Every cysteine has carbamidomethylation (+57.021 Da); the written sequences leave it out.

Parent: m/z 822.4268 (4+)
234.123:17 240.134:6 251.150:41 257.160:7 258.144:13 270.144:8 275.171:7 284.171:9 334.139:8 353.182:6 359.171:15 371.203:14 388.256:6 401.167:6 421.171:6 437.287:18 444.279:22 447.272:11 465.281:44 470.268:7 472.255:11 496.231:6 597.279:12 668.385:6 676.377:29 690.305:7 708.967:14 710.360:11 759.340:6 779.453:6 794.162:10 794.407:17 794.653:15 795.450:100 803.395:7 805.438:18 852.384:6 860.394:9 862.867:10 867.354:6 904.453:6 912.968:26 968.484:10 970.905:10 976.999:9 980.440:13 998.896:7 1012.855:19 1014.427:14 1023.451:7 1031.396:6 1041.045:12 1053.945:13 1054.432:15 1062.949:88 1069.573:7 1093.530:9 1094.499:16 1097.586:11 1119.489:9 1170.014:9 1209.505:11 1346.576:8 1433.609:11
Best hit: IHGTEEGQQILKQPVSERLDFVCSFLQK
Estimated confidence: fairly high, 90%
Alternative assignments: none
Theoretical neutral mass: 3285.6816 Da | Mass error: -1.1 ppm | Explained intensity: 21% | Observed mass: 3285.678 Da
Ions assigned:
275.17: y2
388.26: y3
912.97: y15 2+
977.00: y16 2+
1041.05: y17 2+
1097.59: y18 2+
1012.86: y26 3+
251.15: b2
852.38: b8
980.44: b9
1093.53: b10
257.16: y2-H2O
258.14: y2-NH3
904.45: y15-NH3 2+
968.48: y16-NH3 2+

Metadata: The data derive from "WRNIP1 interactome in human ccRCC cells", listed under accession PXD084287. Biological source: Homo sapiens. WRNIP1 was immunoprecipitated from human clear cell renal cell carcinoma 786-O cells, treated with the proteasome inhibitor MG132, to identify its binding partners by mass spectrometry. Conditions of this sample: strain: 786-O; material: cell lysate immunoprecipitate; health: clear cell renal cell carcinoma; treatment: MG132; time: 6 h; extract: anti-WRNIP1 immunoprecipitation. The protein sample was treated with trypsin for digestion. Fragmentation was carried out by HCD, with Q Exactive HF as the instrument.